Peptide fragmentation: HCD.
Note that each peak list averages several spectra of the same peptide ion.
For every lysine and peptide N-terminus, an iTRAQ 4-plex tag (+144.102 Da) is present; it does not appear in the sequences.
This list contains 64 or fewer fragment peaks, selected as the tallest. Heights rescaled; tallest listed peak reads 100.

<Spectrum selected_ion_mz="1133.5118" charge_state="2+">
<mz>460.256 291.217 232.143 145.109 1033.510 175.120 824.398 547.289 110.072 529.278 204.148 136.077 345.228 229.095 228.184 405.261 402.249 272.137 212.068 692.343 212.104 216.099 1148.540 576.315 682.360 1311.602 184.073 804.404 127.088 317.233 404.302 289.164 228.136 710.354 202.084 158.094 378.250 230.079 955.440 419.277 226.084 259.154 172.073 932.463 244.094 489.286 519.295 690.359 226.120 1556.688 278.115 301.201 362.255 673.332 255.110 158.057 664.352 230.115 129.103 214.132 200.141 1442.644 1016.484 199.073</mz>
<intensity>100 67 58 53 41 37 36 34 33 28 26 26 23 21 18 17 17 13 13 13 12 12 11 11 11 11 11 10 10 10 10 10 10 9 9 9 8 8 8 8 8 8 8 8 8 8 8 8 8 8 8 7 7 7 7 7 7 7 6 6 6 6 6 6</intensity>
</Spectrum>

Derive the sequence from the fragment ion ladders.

The precursor appears at m/z 1133.5118 with charge 2+; its neutral mass is 2265.009 Da.

y-ion ladder, read starting at the C-terminus, from H2O plus a proton (19.018):
y1 175.120: +156.102 = R
y2 289.164: +114.044 = N
y3 402.249: +113.085 = L/I
y4 489.286: +87.037 = S
y5 576.315: +87.029 = S
y6 690.359: +114.044 = N
y7 804.404: +114.045 = N
y8 932.463: +128.059 = Q
y9 1033.510: +101.047 = T
y10 1148.540: +115.030 = D
y11 1311.602: +163.062 = Y
y12 1442.644: +131.042 = M
y13 1556.688: +114.044 = N
Gap between the last y ion and the whole peptide (MH+): 709.33 = a gap, left open

From the N-terminus, the b series, with one proton (1.007) as its origin:
b1 232.143: +231.136 = S with the terminal +144.10
b2 345.228: +113.085 = L/I
b3 460.256: +115.028 = D
b4 547.289: +87.033 = S
b5 710.354: +163.065 = Y
b6 824.398: +114.044 = N
b7 955.440: +131.042 = M

The sequence assigned to this spectrum is SLDSYNMYDTQNNSSLNR, and its computed mass is 2265.009 Da. The steps do not tell L from I, so the letters chosen there are not shown by the ladders.

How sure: 0.99
Assigned peaks: 136.08 imm Y; 145.11 whole tag; 158.09 y1-NH3; 175.12 y1; 184.07 internal NS-H2O; 200.14 internal LN-CO; 202.08 internal NS; 204.15 a1; 212.10 internal TQ-H2O; 228.14 internal LN; 229.10 internal NN; 230.12 internal TQ; 232.14 b1; 272.14 y2-NH3; 278.12 internal YN; 289.16 y2; 317.23 a2; 345.23 b2; 402.25 y3; 460.26 b3; 489.29 y4; 519.30 a4; 529.28 b4-H2O; 547.29 b4; 576.32 y5; 673.33 y6-NH3; 682.36 a5; 690.36 y6; 692.34 b5-H2O; 710.35 b5; 804.40 y7; 824.40 b6; 932.46 y8; 955.44 b7; 1016.48 y9-NH3; 1033.51 y9; 1148.54 y10; 1311.60 y11; 1442.64 y12; 1556.69 y13